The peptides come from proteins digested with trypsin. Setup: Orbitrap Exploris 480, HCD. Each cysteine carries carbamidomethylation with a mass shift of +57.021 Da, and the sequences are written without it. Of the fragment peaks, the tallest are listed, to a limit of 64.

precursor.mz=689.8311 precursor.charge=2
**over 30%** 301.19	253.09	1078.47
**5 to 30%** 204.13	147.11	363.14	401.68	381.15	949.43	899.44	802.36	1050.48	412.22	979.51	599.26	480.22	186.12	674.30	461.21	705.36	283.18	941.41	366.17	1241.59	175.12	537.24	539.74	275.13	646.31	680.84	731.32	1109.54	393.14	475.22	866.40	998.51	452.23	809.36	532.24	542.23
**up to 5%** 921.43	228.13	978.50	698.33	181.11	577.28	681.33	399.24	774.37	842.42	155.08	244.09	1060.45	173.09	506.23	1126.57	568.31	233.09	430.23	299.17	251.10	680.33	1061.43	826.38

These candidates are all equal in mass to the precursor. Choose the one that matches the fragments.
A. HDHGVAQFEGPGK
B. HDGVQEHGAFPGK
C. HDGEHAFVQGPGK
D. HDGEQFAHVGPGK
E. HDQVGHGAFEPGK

E

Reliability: 99%
Fragment ions: 147.11 y1 | 155.08 int(PG) | 186.12 y2-H2O | 204.13 y2 | 228.13 int(QV) | 244.09 int(DQ) | 253.09 b2 | 283.18 y3-H2O | 301.19 y3 | 363.14 b3-H2O | 366.17 b7²⁺ | 381.15 b3 | 401.68 b8²⁺ | 412.22 y4-H2O | 430.23 y4 | 452.23 a4 | 475.22 b9²⁺ | 480.22 b4 | 537.24 b5 | 539.74 b10²⁺ | 646.31 a6 | 674.30 b6 | 705.36 y7 | 731.32 b7 | 774.37 a8 | 802.36 b8 | 842.42 y8 | 899.44 y9 | 921.43 a9 | 949.43 b9 | 998.51 y10 | 1050.48 a10 | 1060.45 b10-H2O | 1078.47 b10 | 1109.54 y11-NH3 | 1126.57 y11 | 1241.59 y12